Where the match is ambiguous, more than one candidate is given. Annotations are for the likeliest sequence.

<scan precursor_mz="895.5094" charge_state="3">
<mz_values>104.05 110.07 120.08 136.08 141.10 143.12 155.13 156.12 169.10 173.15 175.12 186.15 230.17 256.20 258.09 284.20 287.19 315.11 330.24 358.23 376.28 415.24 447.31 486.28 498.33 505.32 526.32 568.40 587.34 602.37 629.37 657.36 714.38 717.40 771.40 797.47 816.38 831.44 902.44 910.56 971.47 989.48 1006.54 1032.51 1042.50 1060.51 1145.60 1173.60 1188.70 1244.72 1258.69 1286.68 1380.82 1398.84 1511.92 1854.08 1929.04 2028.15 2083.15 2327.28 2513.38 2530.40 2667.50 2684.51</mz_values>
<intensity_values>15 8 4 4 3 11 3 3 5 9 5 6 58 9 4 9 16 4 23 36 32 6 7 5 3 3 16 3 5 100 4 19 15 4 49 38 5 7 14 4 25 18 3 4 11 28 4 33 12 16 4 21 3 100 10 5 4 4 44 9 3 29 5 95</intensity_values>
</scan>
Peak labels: M immonium 104.05, internal-AP-CO 141.10, internal-AP 169.10, tag ion 230.17, b1 287.19, a2 330.24, b2 358.23, y1 376.28, a4 498.33, y2 505.32, b4 526.32, internal-PIK[TMT6plex] 568.40, internal-K[TMT6plex]ND 587.34, y3 602.37, a5 629.37, b5 657.36, b6 714.38, y4 717.40, b7 771.40, internal-PIK[TMT6plex]ND 797.47, y5 831.44, b8 902.44, b9-H2O 971.47, b9 989.48, a10 1032.51, b10-H2O 1042.50, b10 1060.51, a11 1145.60, b11 1173.60, y6 1188.70, a12 1258.69, b12 1286.68, y8-H2O 1380.82, y8 1398.84, y9 1511.92, b15 1854.08, y15 2028.15, b17 2083.15, y18 2327.28, precursor 2684.51
Leading candidate: [TMT6plex]-GAPAMGGMSALIPIK[TMT6plex]NDPEK[TMT6plex]
Reliability: almost certain
Could also be: none close
PTMs: a TMT 6/10/11-plex tag on the N-terminus, a TMT 6/10/11-plex tag on K15 and a TMT 6/10/11-plex tag on K20 | Monoisotopic mass: 2683.5010 Da | Mass error: +2.0 ppm | Explained intensity: 84% | Backbone bonds with an ion: 17 of 19 | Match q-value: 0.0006 | Protein: Malate synthase (aceB, Q0K9K7) | Location: 320-339 | Organism: Cupriavidus necator | Neutral mass: 2683.506 Da | Order not shown by the fragments: P3-A4, P13-I14

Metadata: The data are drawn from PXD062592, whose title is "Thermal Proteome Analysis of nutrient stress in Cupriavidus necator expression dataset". The sample analysed here came from Cupriavidus necator H16. Sample details: strain: H16; material: cells. Proteins were subjected to digestion with trypsin. Data acquired on Q Exactive. The software merged each recognised isotope cluster into one peak at charge 1.